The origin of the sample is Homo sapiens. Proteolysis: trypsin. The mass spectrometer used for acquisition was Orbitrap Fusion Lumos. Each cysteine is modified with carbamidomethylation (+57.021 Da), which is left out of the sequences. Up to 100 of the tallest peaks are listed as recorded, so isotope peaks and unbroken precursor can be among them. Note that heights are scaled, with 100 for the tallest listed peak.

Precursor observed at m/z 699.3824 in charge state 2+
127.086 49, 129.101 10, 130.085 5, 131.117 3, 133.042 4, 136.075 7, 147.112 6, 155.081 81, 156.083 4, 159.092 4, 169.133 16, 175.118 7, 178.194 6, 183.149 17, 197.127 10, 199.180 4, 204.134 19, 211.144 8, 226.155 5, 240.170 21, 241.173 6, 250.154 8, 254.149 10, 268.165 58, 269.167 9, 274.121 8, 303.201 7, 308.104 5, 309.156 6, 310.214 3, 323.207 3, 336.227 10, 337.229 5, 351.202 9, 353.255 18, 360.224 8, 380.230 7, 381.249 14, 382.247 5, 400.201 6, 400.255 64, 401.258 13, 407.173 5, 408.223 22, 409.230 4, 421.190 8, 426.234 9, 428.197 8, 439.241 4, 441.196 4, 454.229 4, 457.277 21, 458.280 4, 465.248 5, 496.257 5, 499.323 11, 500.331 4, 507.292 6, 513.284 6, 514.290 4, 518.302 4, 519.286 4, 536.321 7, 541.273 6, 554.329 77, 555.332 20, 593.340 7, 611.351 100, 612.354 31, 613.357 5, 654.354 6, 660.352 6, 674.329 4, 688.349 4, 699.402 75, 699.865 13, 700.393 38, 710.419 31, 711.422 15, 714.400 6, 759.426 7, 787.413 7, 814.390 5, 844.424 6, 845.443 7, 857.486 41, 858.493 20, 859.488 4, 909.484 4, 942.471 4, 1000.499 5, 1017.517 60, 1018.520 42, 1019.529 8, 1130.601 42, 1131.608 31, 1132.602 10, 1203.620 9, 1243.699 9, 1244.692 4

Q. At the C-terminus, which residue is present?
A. Lysine, K.

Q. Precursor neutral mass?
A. It comes to 1396.750 Da, via (m/z − 1.00728) × 2.

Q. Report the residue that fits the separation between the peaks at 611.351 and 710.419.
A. Subtraction gives 99.068, which matches the residue mass of valine (V) (99.068).

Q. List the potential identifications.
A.
  GPILCFVGPPGVGK | 0.99

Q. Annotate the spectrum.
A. 127.086 is a2 | 129.101 is y1-H2O | 130.085 is y1-NH3 | 133.042 is imm. C(cam) | 147.112 is y1 | 155.081 is b2 | 156.083 is b2 isotope | 183.149 is PI-CO internal | 204.134 is y2 | 211.144 is PI internal | 240.170 is a3 | 241.173 is a3 isotope | 250.154 is b3-H2O | 254.149 is VGP internal | 268.165 is b3 | 269.167 is b3 isotope | 274.121 is LC internal | 303.201 is y3 | 308.104 is CF internal | 309.156 is GPPG internal | 351.202 is VGPP internal | 353.255 is a4 | 360.224 is y4 | 381.249 is b4 | 407.173 is CFV internal | 408.223 is PPGVG internal | 409.230 is PPGVG internal isotope | 421.190 is LCF internal | 457.277 is y5 | 458.280 is y5 isotope | 513.284 is a5 | 514.290 is a5 isotope | 541.273 is b5 | 554.329 is y6 | 555.332 is y6 isotope | 611.351 is y7 | 612.354 is y7 isotope | 613.357 is y7 2nd isotope | 660.352 is a6 | 688.349 is b6 | 710.419 is y8 | 711.422 is y8 isotope | 759.426 is a7 | 787.413 is b7 | 857.486 is y9 | 858.493 is y9 isotope | 1000.499 is y10-NH3 | 1017.517 is y10 | 1018.520 is y10 isotope | 1019.529 is y10 2nd isotope | 1130.601 is y11 | 1131.608 is y11 isotope | 1132.602 is y11 2nd isotope

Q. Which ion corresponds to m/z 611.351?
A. Ion y7 is the peak at m/z 611.351: the last 7 residues (GPPGVGK), charge 1+.